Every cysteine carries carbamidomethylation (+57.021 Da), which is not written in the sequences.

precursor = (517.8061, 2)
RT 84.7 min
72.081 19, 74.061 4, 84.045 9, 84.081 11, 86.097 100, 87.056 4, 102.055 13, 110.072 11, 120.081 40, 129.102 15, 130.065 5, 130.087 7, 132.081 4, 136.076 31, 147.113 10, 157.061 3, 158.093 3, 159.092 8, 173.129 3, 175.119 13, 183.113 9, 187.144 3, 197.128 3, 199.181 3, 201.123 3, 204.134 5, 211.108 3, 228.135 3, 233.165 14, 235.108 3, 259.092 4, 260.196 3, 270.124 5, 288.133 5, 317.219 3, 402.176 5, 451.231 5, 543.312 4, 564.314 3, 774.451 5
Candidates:
1. LFTWNILK (0.90)
Modifications: none; Monoisotopic mass: 1033.5961 Da; Explained intensity: 59%; Bonds covered: 3 of 7; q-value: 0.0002; Protein's organism: Homo sapiens; Observed mass: 1033.598 Da
Peak assignments: 86.097 imm L/I, 120.081 imm F, 129.102 y1-H2O, 233.165 a2, 84.081 imm K-NH3, 147.113 y1, 159.092 imm W, 130.087 y1-NH3, 288.133 int TW, 270.124 int TW-H2O, 774.451 y6, 402.176 int TWN, 87.056 imm N, 74.061 imm T, 260.196 y2, 228.135 int NI

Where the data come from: Sampled organism(s): Homo sapiens. Protease: trypsin. Acquisition: HCD on Q Exactive.